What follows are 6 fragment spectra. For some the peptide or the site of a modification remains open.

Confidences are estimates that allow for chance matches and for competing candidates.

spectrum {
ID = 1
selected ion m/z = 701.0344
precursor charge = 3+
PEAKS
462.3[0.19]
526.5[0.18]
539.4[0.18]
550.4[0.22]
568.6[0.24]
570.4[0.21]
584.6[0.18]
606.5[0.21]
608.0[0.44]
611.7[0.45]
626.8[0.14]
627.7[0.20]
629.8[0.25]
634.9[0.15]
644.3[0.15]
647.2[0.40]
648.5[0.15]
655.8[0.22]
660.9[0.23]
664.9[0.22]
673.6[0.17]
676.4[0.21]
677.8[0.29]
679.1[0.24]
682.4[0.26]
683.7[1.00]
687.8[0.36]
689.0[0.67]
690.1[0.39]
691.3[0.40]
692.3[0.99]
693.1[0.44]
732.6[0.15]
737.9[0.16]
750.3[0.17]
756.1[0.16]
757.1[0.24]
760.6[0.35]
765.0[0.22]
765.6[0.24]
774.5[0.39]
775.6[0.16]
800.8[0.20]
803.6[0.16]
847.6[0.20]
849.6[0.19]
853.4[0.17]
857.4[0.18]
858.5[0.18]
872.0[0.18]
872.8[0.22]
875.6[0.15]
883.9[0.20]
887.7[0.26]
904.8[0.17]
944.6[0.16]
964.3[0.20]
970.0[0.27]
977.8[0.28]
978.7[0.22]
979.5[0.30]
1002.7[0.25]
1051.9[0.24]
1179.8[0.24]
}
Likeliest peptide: GHLSVSDLLEYINAEAELK
Conf.: speculative, 35%
Measured neutral mass: 2100.081 Da
Annotation: 608.0 b(11)²⁺ | 647.2 y(11)²⁺ | 757.1 b(14)²⁺ | 774.5 y(7) | 775.6 y(7) M+1 | 857.4 b(16)²⁺ | 887.7 y(8) | 1051.9 b(10) | 1179.8 y(10)

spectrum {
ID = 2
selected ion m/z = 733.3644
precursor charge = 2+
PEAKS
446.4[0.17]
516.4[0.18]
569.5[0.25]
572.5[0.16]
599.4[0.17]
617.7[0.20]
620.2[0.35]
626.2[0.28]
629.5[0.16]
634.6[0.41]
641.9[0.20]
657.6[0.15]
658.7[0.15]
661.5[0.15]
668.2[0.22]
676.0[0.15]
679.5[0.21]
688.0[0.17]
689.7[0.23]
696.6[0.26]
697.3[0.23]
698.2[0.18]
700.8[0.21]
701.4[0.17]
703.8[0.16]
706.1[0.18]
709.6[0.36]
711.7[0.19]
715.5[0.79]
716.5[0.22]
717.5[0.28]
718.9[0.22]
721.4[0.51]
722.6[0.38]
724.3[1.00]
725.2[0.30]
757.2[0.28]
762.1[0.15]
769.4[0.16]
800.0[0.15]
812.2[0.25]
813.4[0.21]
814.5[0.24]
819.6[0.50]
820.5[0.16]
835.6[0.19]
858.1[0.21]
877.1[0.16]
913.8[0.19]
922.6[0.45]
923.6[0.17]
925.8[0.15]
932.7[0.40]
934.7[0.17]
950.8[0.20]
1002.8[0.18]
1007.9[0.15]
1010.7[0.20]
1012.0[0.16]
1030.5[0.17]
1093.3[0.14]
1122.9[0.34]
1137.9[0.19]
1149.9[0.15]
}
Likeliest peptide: TIESLSM[Oxidation]ELEAAR
Conf.: tentative, 60%
Measured neutral mass: 1464.714 Da
Annotation: 446.4 y(4) | 516.4 a(5) | 724.3 prec-H2O²⁺ | 835.6 y(7) | 922.6 y(8) | 923.6 y(8) M+1 | 1122.9 y(10)

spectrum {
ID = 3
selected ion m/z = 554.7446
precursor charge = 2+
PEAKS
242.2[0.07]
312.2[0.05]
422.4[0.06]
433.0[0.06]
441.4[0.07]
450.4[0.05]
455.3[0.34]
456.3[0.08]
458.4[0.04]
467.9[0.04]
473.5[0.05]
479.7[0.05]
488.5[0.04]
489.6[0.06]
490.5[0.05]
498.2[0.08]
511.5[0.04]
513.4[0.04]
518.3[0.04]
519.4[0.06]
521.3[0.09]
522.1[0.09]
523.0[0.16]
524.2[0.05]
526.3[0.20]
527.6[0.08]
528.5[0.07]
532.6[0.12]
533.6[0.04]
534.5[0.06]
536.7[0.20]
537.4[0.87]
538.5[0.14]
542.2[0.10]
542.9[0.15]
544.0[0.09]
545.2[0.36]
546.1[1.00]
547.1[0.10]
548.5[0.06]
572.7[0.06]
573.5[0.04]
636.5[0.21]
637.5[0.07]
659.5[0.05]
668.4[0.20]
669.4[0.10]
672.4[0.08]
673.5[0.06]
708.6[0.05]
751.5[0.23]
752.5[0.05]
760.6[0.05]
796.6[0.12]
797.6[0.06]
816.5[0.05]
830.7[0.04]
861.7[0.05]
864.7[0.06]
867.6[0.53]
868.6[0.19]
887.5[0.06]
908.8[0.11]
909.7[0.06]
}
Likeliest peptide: EDLDVDM[Oxidation]AGK
Conf.: fair, 80%
Measured neutral mass: 1107.475 Da
Annotation: 422.4 y(4) | 455.3 b(4)-H2O | 456.3 b(4)-H2O M+1 | 473.5 b(4) | 519.4 y(5)-H2O | 537.4 y(5) | 538.5 y(5) M+1 | 546.1 prec-H2O²⁺ | 636.5 y(6) | 637.5 y(6) M+1 | 751.5 y(7) | 752.5 y(7) M+1 | 816.5 b(7)-H2O | 864.7 y(8) | 887.5 b(8)-H2O

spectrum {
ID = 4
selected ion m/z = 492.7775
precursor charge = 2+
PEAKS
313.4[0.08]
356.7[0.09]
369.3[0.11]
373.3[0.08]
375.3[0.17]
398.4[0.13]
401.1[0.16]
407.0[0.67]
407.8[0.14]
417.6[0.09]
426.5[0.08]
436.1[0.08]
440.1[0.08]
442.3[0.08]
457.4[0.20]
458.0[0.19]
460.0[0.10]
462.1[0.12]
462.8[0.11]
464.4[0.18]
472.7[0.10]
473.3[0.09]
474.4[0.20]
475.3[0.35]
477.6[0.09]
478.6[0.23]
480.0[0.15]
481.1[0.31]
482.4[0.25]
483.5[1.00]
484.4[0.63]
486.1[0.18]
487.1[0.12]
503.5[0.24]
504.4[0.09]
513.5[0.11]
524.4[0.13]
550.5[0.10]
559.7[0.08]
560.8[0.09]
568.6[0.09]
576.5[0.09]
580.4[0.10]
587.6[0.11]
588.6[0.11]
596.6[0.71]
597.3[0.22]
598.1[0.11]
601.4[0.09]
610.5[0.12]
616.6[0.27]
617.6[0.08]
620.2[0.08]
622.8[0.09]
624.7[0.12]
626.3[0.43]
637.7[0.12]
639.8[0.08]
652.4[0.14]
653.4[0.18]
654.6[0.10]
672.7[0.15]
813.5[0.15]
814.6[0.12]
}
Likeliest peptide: no reliable match
Measured neutral mass: 983.540 Da

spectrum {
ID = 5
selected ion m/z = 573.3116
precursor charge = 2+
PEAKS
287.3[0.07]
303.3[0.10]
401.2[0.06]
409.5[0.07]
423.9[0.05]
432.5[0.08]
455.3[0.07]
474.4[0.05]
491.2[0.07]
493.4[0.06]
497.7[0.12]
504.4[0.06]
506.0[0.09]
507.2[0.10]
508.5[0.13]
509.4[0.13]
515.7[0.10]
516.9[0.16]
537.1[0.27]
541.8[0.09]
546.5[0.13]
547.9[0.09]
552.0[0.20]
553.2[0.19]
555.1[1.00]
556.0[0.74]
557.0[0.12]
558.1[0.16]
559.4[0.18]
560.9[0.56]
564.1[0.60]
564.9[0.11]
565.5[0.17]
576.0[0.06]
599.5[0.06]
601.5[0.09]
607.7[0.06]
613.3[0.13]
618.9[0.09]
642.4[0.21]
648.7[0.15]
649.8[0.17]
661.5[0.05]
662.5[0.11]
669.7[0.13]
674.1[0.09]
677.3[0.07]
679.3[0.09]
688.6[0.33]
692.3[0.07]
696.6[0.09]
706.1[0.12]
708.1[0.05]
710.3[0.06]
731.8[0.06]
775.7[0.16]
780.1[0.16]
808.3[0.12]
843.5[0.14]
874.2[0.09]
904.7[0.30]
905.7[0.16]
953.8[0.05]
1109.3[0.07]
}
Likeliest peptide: LKELDDEKR
Conf.: fair, 80%
Measured neutral mass: 1144.609 Da
Annotation: 303.3 y(2) | 432.5 y(3) | 516.9 y(8)²⁺ | 564.1 prec-H2O²⁺ | 599.5 b(5) | 662.5 y(5) | 696.6 b(6)-H2O | 775.7 y(6) | 843.5 b(7) | 904.7 y(7) | 905.7 y(7) M+1 | 953.8 b(8)-H2O

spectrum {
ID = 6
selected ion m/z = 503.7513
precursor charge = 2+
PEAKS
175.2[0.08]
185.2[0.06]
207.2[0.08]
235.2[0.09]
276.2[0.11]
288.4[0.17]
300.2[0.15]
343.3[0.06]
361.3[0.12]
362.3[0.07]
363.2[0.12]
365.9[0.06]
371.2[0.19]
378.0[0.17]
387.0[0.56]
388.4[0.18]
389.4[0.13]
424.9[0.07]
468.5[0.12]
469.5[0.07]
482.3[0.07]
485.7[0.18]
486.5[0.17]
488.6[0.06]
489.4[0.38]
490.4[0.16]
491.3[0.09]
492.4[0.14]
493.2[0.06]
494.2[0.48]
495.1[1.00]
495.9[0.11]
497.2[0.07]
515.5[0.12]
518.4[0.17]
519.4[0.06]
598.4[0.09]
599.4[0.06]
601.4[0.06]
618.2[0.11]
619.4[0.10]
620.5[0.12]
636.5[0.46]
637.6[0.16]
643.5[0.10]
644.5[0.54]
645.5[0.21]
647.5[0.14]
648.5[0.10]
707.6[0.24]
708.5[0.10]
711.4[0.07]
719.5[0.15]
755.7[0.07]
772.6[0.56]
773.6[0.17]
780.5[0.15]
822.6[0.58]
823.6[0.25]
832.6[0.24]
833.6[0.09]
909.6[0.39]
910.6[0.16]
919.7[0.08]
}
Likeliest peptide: PSDAFTGGVR
Conf.: good, 90%
Elemental formula: C43H67N13O15
Explained intensity: 45%
Bond coverage: 7 of 9
Measured neutral mass: 1005.488 Da
Annotation: 175.2 y(1) | 185.2 b(2) | 300.2 b(3) | 343.3 a(4) | 371.2 b(4) | 388.4 y(4) | 489.4 y(5) | 490.4 y(5) M+1 | 495.1 prec-H2O²⁺ | 518.4 b(5) | 519.4 b(5) M+1 | 601.4 b(6)-H2O | 636.5 y(6) | 637.6 y(6) M+1 | 707.6 y(7) | 708.5 y(7) M+1 | 822.6 y(8) | 823.6 y(8) M+1 | 832.6 b(9) | 833.6 b(9) M+1 | 909.6 y(9) | 910.6 y(9) M+1

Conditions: Source organism: Selaginella moellendorffii. The peptides result from digestion with trypsin. Instrument: Orbitrap Fusion Lumos. Fragment m/z values are accurate only to about 0.5.